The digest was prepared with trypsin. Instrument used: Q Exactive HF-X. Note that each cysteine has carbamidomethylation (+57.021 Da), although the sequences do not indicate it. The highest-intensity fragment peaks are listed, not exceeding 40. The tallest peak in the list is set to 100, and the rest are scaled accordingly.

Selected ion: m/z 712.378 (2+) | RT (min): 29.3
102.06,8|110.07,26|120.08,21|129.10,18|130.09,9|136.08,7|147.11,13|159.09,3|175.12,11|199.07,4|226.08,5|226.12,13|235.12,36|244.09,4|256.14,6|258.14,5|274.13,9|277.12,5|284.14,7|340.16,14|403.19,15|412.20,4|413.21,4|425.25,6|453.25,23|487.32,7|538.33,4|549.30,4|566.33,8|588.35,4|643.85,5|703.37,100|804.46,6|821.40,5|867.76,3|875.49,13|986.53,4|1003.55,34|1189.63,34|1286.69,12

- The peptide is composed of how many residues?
  Residue count: 12.

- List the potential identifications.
  HPWQASLQTSLR
P(correct): 99%

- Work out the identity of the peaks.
  110.07 immonium H
159.09 immonium W
175.12 y1
235.12 b2
256.14 internal PW-CO
284.14 internal PW
403.19 b3-H2O
412.20 internal PWQ
643.85 y11^2+
703.37 precursor-H2O^2+
804.46 y7
875.49 y8
986.53 y9-NH3
1003.55 y9
1189.63 y10
1286.69 y11

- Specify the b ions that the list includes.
  b2.

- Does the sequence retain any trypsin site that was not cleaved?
  None were missed.

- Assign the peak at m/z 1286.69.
  The m/z 1286.69 peak is y11, meaning the last 11 residues (PWQASLQTSLR), charge 1+.